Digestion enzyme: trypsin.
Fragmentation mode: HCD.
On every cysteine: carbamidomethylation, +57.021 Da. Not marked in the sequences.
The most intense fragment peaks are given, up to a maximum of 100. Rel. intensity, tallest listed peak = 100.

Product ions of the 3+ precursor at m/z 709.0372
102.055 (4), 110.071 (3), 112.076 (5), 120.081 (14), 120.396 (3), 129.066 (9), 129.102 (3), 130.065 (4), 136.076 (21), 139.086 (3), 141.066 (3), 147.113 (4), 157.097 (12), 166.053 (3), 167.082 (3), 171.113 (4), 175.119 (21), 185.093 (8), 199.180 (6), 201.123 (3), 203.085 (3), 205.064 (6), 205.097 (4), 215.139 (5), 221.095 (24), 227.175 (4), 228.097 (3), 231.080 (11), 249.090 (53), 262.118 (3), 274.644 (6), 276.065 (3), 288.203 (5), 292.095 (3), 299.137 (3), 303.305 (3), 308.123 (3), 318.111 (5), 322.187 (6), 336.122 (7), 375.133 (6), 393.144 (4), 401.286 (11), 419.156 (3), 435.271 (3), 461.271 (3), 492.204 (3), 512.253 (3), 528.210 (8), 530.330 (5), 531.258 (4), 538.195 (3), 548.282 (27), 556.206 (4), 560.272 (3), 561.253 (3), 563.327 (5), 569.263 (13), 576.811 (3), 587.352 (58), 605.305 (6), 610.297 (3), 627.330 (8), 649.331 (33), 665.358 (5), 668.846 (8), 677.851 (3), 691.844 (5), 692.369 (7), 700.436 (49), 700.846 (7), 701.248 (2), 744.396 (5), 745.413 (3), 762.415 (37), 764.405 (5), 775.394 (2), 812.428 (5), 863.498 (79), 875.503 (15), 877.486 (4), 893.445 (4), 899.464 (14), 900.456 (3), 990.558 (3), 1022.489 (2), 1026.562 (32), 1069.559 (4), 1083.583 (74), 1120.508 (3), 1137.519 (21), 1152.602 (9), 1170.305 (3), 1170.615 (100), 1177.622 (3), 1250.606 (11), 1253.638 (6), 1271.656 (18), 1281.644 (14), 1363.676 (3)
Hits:
1. LAHLQESNEDLLLTPFER	confident
Modifications: none
Precursor mass error: +2.2 ppm
Matched intensity: 23%
Backbone bonds with an ion: 12 of 17
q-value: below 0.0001
Stretches of unproven order: L1-H3, S7-N8, P15-E17
Fragment ions: imm E = 102.055 | imm H = 110.071 | imm F = 120.081 | y1+ = 175.119 | y4++ = 274.644 | b3+ = 322.187 | b4+ = 435.271 | y4-NH3+ = 531.258 | y4+ = 548.282 | b5+ = 563.327 | b10++ = 569.263 | y5+ = 649.331 | b6+ = 692.369 | y6-H2O+ = 744.396 | y6+ = 762.415 | y7+ = 875.503 | b8+ = 893.445 | b9+ = 1022.489 | b10+ = 1137.519 | b11+ = 1250.606 | b12+ = 1363.676